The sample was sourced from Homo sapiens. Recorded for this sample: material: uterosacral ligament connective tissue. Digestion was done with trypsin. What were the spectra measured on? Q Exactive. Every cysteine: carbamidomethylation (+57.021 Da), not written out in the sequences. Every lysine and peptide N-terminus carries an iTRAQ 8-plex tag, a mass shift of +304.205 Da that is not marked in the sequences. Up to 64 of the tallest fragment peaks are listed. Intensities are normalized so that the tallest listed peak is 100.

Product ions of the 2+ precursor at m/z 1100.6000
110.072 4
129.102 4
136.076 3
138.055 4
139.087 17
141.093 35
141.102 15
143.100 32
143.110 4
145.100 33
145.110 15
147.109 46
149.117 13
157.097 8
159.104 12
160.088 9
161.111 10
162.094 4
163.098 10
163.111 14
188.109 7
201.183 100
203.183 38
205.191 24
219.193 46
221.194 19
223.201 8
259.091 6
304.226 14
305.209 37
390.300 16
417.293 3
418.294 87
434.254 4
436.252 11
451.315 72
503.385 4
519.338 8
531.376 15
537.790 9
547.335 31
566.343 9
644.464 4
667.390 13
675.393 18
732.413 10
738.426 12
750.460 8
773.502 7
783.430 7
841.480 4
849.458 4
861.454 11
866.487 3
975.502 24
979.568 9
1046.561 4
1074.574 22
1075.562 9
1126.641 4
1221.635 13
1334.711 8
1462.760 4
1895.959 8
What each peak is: cleaved tag (305.21) | a1+ (390.30) | b1+ (418.29) | y1+ (451.32) | a2+ (519.34) | b2+ (547.34) | y2+ (566.34) | y3+ (667.39) | b3+ (675.39) | b4+ (732.41) | y4+ (738.43) | y5-NH3+ (849.46) | b5+ (861.45) | y5+ (866.49) | b6+ (975.50) | y6+ (979.57) | b7+ (1074.57) | y7+ (1126.64) | b8+ (1221.64) | b9+ (1334.71) | b10+ (1462.76)
Match: LEQGENVFLQATDK (prob. 99%)
Modified residues: only the fixed ones
Molecular formula: C83[13C]14H158N24[15N]2O31
Calculated mass: 2199.1997 Da
Mass error: -6.5 ppm
Backbone bonds with an ion: 13 of 13
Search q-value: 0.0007
Taxon: Homo sapiens
Order taken from the database: none